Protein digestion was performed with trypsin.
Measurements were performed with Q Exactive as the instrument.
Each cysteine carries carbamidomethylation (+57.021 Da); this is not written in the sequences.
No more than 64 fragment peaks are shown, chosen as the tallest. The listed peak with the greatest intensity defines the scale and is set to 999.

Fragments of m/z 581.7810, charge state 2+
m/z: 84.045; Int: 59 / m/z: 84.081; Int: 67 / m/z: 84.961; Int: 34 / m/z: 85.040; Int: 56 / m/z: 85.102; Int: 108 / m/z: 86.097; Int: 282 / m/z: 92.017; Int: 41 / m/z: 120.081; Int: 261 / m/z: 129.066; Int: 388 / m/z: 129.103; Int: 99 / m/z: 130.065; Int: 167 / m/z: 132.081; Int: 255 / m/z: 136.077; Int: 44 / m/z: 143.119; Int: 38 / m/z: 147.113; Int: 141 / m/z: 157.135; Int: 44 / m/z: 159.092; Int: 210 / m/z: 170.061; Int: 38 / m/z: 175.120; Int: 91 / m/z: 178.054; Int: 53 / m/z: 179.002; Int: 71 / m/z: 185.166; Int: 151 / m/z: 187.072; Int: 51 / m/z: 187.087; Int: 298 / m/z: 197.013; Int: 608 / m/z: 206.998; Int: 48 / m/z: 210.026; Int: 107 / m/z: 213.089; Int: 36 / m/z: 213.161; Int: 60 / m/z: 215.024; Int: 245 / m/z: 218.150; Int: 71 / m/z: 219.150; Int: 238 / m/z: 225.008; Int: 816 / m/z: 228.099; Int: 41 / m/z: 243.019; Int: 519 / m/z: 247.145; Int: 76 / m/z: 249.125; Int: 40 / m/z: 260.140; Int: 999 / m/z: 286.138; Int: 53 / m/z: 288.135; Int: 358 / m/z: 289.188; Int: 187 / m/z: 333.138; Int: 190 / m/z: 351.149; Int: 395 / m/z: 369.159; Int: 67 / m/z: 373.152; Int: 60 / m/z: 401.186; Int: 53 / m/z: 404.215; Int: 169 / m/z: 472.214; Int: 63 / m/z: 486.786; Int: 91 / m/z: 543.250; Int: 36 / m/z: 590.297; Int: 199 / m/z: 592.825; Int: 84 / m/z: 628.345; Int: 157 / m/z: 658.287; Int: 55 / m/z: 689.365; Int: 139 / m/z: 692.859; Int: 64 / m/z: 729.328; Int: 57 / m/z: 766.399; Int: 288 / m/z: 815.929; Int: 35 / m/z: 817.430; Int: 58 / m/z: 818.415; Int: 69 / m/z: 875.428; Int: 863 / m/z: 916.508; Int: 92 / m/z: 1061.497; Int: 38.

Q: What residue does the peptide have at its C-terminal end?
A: Lysine (K)

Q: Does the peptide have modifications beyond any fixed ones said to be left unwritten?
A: No, none to report.

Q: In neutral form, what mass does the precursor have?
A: Mass (neutral) 1161.547 Da, computed as (m/z − 1.00728) × 2.

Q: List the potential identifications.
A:
1) TWGEVWDAAK: high, 99%

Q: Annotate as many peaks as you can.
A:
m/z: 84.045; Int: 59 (imm(E-H2O)) / m/z: 84.081; Int: 67 (imm(K-NH3)) / m/z: 84.961; Int: 34 (unknown) / m/z: 85.040; Int: 56 (unknown) / m/z: 85.102; Int: 108 (unknown) / m/z: 86.097; Int: 282 (unknown) / m/z: 92.017; Int: 41 (unknown) / m/z: 120.081; Int: 261 (unknown) / m/z: 129.066; Int: 388 (unknown) / m/z: 129.103; Int: 99 (y1-H2O) / m/z: 130.065; Int: 167 (unknown) / m/z: 132.081; Int: 255 (unknown) / m/z: 136.077; Int: 44 (unknown) / m/z: 143.119; Int: 38 (unknown) / m/z: 147.113; Int: 141 (y1) / m/z: 157.135; Int: 44 (unknown) / m/z: 159.092; Int: 210 (imm(W)) / m/z: 170.061; Int: 38 (unknown) / m/z: 175.120; Int: 91 (unknown) / m/z: 178.054; Int: 53 (unknown) / m/z: 179.002; Int: 71 (unknown) / m/z: 185.166; Int: 151 (unknown) / m/z: 187.072; Int: 51 (unknown) / m/z: 187.087; Int: 298 (unknown) / m/z: 197.013; Int: 608 (unknown) / m/z: 206.998; Int: 48 (unknown) / m/z: 210.026; Int: 107 (unknown) / m/z: 213.089; Int: 36 (unknown) / m/z: 213.161; Int: 60 (unknown) / m/z: 215.024; Int: 245 (unknown) / m/z: 218.150; Int: 71 (y2) / m/z: 219.150; Int: 238 (unknown) / m/z: 225.008; Int: 816 (unknown) / m/z: 228.099; Int: 41 (unknown) / m/z: 243.019; Int: 519 (unknown) / m/z: 247.145; Int: 76 (unknown) / m/z: 249.125; Int: 40 (unknown) / m/z: 260.140; Int: 999 (a2) / m/z: 286.138; Int: 53 (unknown) / m/z: 288.135; Int: 358 (b2) / m/z: 289.188; Int: 187 (y3) / m/z: 333.138; Int: 190 (unknown) / m/z: 351.149; Int: 395 (unknown) / m/z: 369.159; Int: 67 (unknown) / m/z: 373.152; Int: 60 (int(WGE)) / m/z: 401.186; Int: 53 (int(VWD)) / m/z: 404.215; Int: 169 (y4) / m/z: 472.214; Int: 63 (unknown) / m/z: 486.786; Int: 91 (unknown) / m/z: 543.250; Int: 36 (unknown) / m/z: 590.297; Int: 199 (y5) / m/z: 592.825; Int: 84 (unknown) / m/z: 628.345; Int: 157 (unknown) / m/z: 658.287; Int: 55 (unknown) / m/z: 689.365; Int: 139 (y6) / m/z: 692.859; Int: 64 (unknown) / m/z: 729.328; Int: 57 (unknown) / m/z: 766.399; Int: 288 (unknown) / m/z: 815.929; Int: 35 (unknown) / m/z: 817.430; Int: 58 (unknown) / m/z: 818.415; Int: 69 (y7) / m/z: 875.428; Int: 863 (y8) / m/z: 916.508; Int: 92 (unknown) / m/z: 1061.497; Int: 38 (unknown).